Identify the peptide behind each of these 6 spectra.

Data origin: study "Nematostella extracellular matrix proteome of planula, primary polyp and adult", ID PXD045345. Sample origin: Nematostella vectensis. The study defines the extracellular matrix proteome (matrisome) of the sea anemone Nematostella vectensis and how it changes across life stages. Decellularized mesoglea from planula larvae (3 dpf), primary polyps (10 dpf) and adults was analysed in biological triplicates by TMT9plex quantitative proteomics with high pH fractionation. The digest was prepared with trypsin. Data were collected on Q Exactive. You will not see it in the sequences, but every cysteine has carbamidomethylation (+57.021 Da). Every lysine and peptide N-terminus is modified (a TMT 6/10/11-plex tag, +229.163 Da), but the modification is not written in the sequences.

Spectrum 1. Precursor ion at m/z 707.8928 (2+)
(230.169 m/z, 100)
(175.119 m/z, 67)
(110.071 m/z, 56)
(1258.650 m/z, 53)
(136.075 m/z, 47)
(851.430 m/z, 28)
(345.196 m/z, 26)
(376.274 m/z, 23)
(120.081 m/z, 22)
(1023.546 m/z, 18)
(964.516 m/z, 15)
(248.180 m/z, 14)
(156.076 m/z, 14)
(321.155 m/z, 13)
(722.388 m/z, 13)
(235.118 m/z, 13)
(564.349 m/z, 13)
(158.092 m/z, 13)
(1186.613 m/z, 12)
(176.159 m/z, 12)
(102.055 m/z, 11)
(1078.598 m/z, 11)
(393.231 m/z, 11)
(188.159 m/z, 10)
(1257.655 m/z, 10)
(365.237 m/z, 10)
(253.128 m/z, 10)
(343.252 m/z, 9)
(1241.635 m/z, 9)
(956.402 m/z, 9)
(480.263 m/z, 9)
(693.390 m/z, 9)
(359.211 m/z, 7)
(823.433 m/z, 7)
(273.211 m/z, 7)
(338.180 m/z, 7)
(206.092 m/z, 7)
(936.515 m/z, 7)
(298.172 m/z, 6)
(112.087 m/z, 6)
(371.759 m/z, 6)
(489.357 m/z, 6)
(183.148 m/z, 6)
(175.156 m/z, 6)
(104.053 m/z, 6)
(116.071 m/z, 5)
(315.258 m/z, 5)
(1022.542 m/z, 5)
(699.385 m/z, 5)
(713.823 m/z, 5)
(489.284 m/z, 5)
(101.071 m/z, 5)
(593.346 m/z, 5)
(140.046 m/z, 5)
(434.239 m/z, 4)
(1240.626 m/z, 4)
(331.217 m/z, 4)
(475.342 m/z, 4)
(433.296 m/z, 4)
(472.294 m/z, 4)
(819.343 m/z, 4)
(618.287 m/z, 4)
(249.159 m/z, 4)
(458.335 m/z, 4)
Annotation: 175.119 = y1 +R, 338.180 = y2 +Y, 564.349 = y4 +IL, 693.390 = y5 +E, 1022.542 = y8 +SLE, 393.231 = b1 +Y, 480.263 = b2 +S, 593.346 = b3 +L, 722.388 = b4 +E, 851.430 = b5 +E, 964.516 = b6 +I, 158.092 = y1-NH3, 321.155 = y2-NH3, 434.239 = y3-NH3, 365.237 = a1, 823.433 = a5, 936.515 = a6, 102.055 = imm. E, 112.087 = imm. R-NH3, 136.075 = imm. Y, 230.169 = cleaved tag
Peptide call: YSLEEILYR - 99%
Molecular formula: C63[13C]4H104N13[15N]O19

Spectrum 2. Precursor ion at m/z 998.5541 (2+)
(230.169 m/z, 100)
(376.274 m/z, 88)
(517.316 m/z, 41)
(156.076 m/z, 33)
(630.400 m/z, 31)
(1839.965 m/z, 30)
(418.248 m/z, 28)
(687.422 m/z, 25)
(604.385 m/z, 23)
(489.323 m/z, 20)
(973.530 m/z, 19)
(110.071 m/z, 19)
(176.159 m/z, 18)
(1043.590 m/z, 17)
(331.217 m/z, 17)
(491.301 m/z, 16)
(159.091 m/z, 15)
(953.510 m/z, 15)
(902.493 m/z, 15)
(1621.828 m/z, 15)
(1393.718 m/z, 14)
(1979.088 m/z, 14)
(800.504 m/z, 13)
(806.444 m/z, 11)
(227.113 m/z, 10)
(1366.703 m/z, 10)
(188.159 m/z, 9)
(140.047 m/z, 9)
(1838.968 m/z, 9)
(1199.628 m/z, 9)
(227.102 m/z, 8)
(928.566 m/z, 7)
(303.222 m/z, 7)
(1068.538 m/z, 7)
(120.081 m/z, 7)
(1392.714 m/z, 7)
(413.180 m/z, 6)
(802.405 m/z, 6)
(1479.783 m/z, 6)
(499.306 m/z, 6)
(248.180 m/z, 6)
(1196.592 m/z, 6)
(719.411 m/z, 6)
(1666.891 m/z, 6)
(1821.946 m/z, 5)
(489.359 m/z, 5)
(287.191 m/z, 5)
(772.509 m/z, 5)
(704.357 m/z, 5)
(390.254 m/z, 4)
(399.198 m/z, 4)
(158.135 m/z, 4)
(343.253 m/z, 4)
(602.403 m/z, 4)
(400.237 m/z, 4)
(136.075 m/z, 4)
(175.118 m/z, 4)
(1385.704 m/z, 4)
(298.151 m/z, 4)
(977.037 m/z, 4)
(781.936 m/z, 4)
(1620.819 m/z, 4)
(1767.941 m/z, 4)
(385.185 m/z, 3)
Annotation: 376.274 = y1 +K, 491.301 = y2 +D, 604.385 = y3 +I, 719.411 = y4 +D, 806.444 = y5 +S, 953.510 = y6 +F, 1068.538 = y7 +D, 1196.592 = y8 +Q, 1366.703 = y10 +GL, 1479.783 = y11 +L, 331.217 = b1 +T, 418.248 = b2 +S, 517.316 = b3 +V, 630.400 = b4 +L, 687.422 = b5 +G, 800.504 = b6 +L, 928.566 = b7 +Q, 1043.590 = b8 +D, 1392.714 = b11 +FSD, 1620.819 = b13 +ID, 400.237 = b2-H2O, 499.306 = b3-H2O, 303.222 = a1, 390.254 = a2, 489.323 = a3, 602.403 = a4, 772.509 = a6, 120.081 = imm. F, 230.169 = cleaved tag
Peptide call: TSVLGLQDFSDIDK - 99%
Molecular formula: C83[13C]8H148N18[15N]2O29

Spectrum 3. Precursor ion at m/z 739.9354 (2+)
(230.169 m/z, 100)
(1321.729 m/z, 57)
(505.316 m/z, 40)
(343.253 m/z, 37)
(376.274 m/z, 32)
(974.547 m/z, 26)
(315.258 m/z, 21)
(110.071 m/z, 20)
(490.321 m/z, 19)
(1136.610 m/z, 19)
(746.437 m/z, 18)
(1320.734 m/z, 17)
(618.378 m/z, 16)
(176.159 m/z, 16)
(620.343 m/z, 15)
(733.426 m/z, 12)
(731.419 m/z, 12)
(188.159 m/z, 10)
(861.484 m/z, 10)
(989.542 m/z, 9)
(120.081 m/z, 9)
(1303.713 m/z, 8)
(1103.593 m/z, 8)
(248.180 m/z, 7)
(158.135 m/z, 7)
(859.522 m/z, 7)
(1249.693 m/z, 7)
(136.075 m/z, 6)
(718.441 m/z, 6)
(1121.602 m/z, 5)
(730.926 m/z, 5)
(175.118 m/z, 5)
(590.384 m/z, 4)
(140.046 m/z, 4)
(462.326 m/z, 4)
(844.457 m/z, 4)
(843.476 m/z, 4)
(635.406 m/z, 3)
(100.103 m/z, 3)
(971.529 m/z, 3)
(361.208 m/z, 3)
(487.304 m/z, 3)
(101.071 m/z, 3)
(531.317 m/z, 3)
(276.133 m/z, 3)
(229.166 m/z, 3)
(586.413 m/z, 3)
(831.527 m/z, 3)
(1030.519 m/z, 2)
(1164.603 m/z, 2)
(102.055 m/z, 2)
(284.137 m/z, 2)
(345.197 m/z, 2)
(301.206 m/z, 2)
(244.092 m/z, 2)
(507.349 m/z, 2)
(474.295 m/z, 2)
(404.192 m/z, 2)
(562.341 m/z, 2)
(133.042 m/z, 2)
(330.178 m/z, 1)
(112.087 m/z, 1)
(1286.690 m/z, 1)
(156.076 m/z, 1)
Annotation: 376.274 = y1 +K, 505.316 = y2 +E, 620.343 = y3 +D, 733.426 = y4 +L, 861.484 = y5 +Q, 989.542 = y6 +Q, 1136.610 = y7 +F, 343.253 = b1 +L, 490.321 = b2 +F, 618.378 = b3 +Q, 746.437 = b4 +Q, 859.522 = b5 +L, 974.547 = b6 +D, 1103.593 = b7 +E, 487.304 = y2-H2O, 843.476 = y5-H2O, 844.457 = y5-NH3, 971.529 = y6-H2O, 315.258 = a1, 462.326 = a2, 590.384 = a3, 718.441 = a4, 831.527 = a5, 730.926 = precursor-H2O++, 731.419 = precursor-NH3++, 276.133 = int. FQ, 404.192 = int. FQQ, 101.071 = imm. Q, 102.055 = imm. E, 120.081 = imm. F, 230.169 = cleaved tag
Peptide call: LFQQLDEK - 99%
Molecular formula: C62[13C]8H113N13[15N]2O19

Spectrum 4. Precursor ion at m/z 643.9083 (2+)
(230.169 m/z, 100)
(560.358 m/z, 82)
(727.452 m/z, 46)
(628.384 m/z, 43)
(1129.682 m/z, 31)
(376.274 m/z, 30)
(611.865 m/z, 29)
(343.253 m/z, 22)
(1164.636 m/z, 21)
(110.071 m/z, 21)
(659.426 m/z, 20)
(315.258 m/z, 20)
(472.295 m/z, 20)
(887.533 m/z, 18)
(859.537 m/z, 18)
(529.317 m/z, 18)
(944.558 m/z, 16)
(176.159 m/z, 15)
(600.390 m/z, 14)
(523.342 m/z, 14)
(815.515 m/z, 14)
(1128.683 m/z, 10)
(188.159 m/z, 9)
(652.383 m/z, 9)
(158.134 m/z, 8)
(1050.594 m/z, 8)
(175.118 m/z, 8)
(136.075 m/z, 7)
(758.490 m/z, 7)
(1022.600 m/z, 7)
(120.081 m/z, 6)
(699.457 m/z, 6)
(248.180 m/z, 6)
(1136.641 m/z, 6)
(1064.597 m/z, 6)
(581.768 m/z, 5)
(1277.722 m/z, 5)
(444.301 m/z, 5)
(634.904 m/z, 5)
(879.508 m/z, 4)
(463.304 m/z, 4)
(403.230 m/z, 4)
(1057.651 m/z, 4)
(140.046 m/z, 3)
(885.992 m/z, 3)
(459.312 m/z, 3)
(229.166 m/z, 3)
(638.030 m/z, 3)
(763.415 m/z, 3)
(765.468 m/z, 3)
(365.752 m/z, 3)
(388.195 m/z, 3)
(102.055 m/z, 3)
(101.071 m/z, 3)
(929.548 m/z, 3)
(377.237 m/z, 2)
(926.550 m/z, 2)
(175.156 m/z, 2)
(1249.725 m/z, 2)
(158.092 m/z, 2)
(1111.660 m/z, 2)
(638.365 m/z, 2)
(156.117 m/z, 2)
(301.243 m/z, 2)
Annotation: 376.274 = y1 +K, 463.304 = y2 +S, 560.358 = y3 +P, 659.426 = y4 +V, 758.490 = y5 +V, 815.515 = y6 +G, 944.558 = y7 +E, 343.253 = b1 +I, 472.295 = b2 +E, 529.317 = b3 +G, 628.384 = b4 +V, 727.452 = b5 +V, 926.550 = y7-H2O, 315.258 = a1, 444.301 = a2, 600.390 = a4, 699.457 = a5, 634.904 = precursor-H2O++, 102.055 = imm. E, 230.169 = cleaved tag
Peptide call: IEGVVPSK - 99%
Molecular formula: C53[13C]8H105N11[15N]2O16

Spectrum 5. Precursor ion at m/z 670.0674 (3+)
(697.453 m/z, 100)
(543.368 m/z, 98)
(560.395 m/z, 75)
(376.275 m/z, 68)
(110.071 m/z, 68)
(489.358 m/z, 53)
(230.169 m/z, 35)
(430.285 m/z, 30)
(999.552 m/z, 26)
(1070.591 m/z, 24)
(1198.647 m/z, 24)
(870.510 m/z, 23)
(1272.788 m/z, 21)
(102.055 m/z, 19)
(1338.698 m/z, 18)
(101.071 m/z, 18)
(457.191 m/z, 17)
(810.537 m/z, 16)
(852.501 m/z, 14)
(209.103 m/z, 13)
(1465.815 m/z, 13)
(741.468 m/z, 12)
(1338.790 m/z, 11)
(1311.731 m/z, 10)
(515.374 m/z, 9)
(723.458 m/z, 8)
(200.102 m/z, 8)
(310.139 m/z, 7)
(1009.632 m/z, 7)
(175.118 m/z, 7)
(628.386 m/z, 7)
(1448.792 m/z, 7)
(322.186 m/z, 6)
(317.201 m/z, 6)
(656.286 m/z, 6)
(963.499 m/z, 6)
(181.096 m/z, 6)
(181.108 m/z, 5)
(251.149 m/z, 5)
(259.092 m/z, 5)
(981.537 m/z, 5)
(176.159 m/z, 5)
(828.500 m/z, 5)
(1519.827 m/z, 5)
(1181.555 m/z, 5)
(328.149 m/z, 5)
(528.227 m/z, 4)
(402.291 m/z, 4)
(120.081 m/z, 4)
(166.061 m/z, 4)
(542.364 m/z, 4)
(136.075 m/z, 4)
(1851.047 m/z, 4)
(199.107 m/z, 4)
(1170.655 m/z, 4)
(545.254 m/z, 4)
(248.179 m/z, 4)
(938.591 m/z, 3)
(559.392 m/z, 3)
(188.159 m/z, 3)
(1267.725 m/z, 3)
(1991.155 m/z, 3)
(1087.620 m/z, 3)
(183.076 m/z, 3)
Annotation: 376.275 = y1 +K, 489.358 = y2 +L, 560.395 = y3 +A, 697.453 = y4 +H, 810.537 = y5 +I, 938.591 = y6 +Q, 1009.632 = y7 +A, 1267.725 = y9 +EE, 1465.815 = y11 +PT, 317.201 = b1 +S, 430.285 = b2 +L, 543.368 = b3 +I, 741.468 = b5 +PT, 870.510 = b6 +E, 999.552 = b7 +E, 1070.591 = b8 +A, 1198.647 = b9 +Q, 1311.731 = b10 +I, 1448.792 = b11 +H, 1519.827 = b12 +A, 723.458 = b5-H2O, 852.501 = b6-H2O, 981.537 = b7-H2O, 402.291 = a2, 515.374 = a3, 1170.655 = a9, 181.096 = int. PT-H2O, 181.108 = int. HA-CO, 199.107 = int. PT, 200.102 = int. AQ, 209.103 = int. HA, 251.149 = int. IH, 259.092 = int. EE, 310.139 = int. PTE-H2O, 322.186 = int. IHA, 328.149 = int. PTE, 457.191 = int. PTEE, 528.227 = int. PTEEA, 656.286 = int. PTEEAQ, 101.071 = imm. Q, 102.055 = imm. E, 110.071 = imm. H, 230.169 = cleaved tag
Peptide call: SLIPTEEAQIHALK - 99%
Molecular formula: C85[13C]8H156N20[15N]2O26

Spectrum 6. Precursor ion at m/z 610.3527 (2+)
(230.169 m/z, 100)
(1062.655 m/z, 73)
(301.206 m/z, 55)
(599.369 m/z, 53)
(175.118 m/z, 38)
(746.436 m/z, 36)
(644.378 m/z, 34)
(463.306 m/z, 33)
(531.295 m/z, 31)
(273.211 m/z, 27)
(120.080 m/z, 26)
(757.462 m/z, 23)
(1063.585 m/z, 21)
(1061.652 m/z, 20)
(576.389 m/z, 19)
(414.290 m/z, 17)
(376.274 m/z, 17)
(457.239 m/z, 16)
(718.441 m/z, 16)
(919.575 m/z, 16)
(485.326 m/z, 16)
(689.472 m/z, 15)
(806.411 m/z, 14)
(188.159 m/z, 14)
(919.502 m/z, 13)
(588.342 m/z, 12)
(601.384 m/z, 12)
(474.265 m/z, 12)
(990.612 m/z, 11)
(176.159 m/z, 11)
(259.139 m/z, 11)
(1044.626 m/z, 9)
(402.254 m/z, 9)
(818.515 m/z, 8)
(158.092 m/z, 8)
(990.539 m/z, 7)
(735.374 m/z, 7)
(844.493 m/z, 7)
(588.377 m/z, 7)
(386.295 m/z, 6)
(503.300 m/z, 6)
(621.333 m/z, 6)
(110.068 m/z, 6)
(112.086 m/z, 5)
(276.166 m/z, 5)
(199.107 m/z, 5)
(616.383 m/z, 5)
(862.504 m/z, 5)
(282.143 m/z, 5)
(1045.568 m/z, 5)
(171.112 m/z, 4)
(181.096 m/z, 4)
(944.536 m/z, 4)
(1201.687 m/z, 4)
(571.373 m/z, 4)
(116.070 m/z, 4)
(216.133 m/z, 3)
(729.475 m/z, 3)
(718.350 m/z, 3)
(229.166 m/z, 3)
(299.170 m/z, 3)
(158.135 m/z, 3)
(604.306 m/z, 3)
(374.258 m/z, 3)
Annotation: 175.118 = y1 +R, 276.166 = y2 +T, 474.265 = y4 +PT, 621.333 = y5 +F, 735.374 = y6 +N, 806.411 = y7 +A, 919.502 = y8 +L, 301.206 = b1 +A, 414.290 = b2 +L, 485.326 = b3 +A, 599.369 = b4 +N, 746.436 = b5 +F, 944.536 = b7 +PT, 158.092 = y1-NH3, 259.139 = y2-NH3, 457.239 = y4-NH3, 604.306 = y5-NH3, 718.350 = y6-NH3, 273.211 = a1, 386.295 = a2, 571.373 = a4, 718.441 = a5, 299.170 = int. LAN, 112.086 = imm. R-NH3, 120.080 = imm. F, 230.169 = cleaved tag
Peptide call: ALANFPTTR - 99%
Molecular formula: C52[13C]4H91N14[15N]O15